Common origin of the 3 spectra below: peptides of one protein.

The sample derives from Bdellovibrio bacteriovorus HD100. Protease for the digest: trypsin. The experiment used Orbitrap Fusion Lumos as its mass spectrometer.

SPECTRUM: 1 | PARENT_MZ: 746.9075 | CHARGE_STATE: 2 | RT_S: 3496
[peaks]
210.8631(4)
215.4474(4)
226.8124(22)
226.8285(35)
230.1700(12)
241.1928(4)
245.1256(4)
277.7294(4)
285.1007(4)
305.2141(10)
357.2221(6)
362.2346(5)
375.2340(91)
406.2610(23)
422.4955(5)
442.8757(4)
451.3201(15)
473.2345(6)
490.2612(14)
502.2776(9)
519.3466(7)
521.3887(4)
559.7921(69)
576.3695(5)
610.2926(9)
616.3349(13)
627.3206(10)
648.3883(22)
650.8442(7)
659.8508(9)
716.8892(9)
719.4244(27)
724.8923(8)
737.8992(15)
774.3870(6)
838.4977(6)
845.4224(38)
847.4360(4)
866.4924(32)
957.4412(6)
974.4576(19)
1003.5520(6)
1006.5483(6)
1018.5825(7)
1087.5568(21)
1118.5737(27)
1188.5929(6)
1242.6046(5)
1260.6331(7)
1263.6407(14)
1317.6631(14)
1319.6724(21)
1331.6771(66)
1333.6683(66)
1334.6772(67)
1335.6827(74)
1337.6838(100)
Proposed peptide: (tmtpro)-TIEAFHDLSR (secure, 99%)
Fragment annotation:
y2-NH3	245.1256
cleaved tag	305.2141
y3-H2O	357.2221
y3	375.2340
b1	406.2610
y4-NH3	473.2345
y4	490.2612
b6++	502.2776
b2	519.3466
b7++	559.7921
y5-NH3	610.2926
b8++	616.3349
y5	627.3206
b3	648.3883
b9-H2O++	650.8442
b9++	659.8508
b4	719.4244
prec-H2O++	737.8992
y6	774.3870
a5	838.4977
y7	845.4224
b5	866.4924
y8-NH3	957.4412
b6	1003.5520
y9	1087.5568
b7	1118.5737

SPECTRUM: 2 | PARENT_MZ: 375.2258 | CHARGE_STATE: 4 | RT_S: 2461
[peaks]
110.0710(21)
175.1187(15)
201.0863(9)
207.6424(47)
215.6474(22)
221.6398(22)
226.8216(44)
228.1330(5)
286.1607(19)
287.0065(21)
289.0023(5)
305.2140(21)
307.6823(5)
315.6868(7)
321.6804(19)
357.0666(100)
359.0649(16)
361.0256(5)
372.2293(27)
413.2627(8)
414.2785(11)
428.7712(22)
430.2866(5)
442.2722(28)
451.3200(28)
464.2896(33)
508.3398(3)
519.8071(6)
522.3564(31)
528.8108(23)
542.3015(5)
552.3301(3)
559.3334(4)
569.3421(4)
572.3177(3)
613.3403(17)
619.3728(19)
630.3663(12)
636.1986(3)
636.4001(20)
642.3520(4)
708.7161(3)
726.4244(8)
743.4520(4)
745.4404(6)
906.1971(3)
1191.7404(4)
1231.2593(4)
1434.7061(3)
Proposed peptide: (tmtpro)-HEALIAEVRR (secure, 99%)
Fragment annotation:
Imm-H	110.0710
y1	175.1187
internal EA	201.0863
y3++	215.6474
b1++	221.6398
b2++	286.1607
cleaved tag	305.2140
y5++	315.6868
b3++	321.6804
y6++	372.2293
y3-NH3	413.2627
a1	414.2785
y7++	428.7712
y3	430.2866
b1	442.2722
y8++	464.2896
y9-H2O++	519.8071
y9++	528.8108
y4-NH3	542.3015
y4	559.3334
y5-NH3	613.3403
y5	630.3663
b3	642.3520
y6-NH3	726.4244
y6	743.4520

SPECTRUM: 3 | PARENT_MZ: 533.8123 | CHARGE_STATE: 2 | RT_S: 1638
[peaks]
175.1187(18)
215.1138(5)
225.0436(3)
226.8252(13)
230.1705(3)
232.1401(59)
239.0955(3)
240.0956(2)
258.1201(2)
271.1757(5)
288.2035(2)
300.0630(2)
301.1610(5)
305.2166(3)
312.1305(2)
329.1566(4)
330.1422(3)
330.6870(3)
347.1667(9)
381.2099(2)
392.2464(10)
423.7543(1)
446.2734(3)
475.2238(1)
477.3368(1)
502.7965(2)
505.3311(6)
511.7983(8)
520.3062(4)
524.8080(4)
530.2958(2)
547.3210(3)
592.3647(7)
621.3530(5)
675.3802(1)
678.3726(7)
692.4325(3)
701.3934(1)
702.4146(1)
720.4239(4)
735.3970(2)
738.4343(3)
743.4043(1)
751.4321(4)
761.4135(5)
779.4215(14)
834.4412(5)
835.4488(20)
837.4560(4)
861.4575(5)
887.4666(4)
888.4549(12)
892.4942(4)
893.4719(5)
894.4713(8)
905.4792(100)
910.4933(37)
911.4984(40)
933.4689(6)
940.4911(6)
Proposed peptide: (tmtpro)-SQTGTIR (secure, 99%)
Fragment annotation:
y1	175.1187
y2-NH3	271.1757
y2	288.2035
cleaved tag	305.2166
b1	392.2464
y4	446.2734
b2	520.3062
prec-H2O++	524.8080
y5-NH3	530.2958
y5	547.3210
b3	621.3530
y6	675.3802
b4	678.3726
a5	751.4321
b5-H2O	761.4135
b5	779.4215
Further peaks fit a co-eluting peptide: (tmtpro)-SLSGADGR (2+), giving y2 232.1401, y3 347.1667, y5 475.2238, b2 505.3311, b3 592.3647, b5 720.4239, b6 835.4488

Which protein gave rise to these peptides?
Fructose-1,6-bisphosphatase (glpX, Q6MLT6).

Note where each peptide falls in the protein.
HEALIAEVRR (169-178), SQTGTIR (300-306), TIEAFHDLSR (307-316).

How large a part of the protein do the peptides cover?
covered=27; length=320 residues; coverage=8%